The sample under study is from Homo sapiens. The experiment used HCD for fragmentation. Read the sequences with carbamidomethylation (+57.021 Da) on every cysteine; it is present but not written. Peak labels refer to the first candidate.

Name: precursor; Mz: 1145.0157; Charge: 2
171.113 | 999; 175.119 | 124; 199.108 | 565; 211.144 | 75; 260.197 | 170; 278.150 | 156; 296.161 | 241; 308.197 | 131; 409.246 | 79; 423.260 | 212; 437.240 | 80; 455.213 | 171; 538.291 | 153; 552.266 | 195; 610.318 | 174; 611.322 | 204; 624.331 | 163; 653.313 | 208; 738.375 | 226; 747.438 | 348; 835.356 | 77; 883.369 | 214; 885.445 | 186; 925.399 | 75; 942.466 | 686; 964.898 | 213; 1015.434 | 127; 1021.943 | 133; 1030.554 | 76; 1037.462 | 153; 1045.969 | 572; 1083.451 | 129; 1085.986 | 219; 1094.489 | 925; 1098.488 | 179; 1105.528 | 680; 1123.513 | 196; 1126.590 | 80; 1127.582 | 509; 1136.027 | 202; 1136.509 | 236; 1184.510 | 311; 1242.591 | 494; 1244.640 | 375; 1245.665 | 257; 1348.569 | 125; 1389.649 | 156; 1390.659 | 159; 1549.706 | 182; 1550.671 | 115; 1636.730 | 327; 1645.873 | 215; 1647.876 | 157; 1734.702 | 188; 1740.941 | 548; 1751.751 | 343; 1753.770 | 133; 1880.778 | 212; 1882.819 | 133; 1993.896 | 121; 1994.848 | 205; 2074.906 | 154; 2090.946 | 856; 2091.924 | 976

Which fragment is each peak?
260.197 -> y2 +LK | 423.260 -> y3 +Y | 624.331 -> y5 +SN | 738.375 -> y6 +N | 885.445 -> y7 +F | 942.466 -> y8 +G | 1105.528 -> y9 +Y | 1242.591 -> y10 +H | 1389.649 -> y11 +F | 1549.706 -> y12 +C | 1636.730 -> y13 +S | 1751.751 -> y14 +D | 1880.778 -> y15 +E | 1993.896 -> y16 +L | 2090.946 -> y17 +P | 1045.969 -> y17++ | 1094.489 -> y18++ +P | 199.108 -> b2 +TP | 296.161 -> b3 +P | 409.246 -> b4 +L | 538.291 -> b5 +E | 653.313 -> b6 +D | 1184.510 -> b10 | 1015.434 -> b17++ | 1037.462 -> y17-NH3++ | 1085.986 -> y18-NH3++ | 278.150 -> b3-H2O | 1734.702 -> b15-H2O | 171.113 -> a2 | 1136.027 -> p-H2O++ | 1136.509 -> p-NH3++ | 211.144 -> PL internal | 308.197 -> PPL internal | 437.240 -> PPLE internal | 455.213 -> PLED internal | 552.266 -> PPLED internal | 1390.659 -> y11 13C

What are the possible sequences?
TPPLEDSCFHYGFNSNYLK (0.99)

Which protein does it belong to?
Epoxide hydrolase 1 (EPHX1, P07099), residues 73 to 91.

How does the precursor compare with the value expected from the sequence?
Against the calculated m/z of 1145.0177, the error is -1.7 ppm.

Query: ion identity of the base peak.
m/z 171.113 is assigned as a2, that is, the first 2 residues (TP), charge 1+, minus CO.

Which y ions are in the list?
y2, y3, y5, y6, y7, y8, y9, y10, y11, y12, y13, y14, y15, y16, y17 and y18.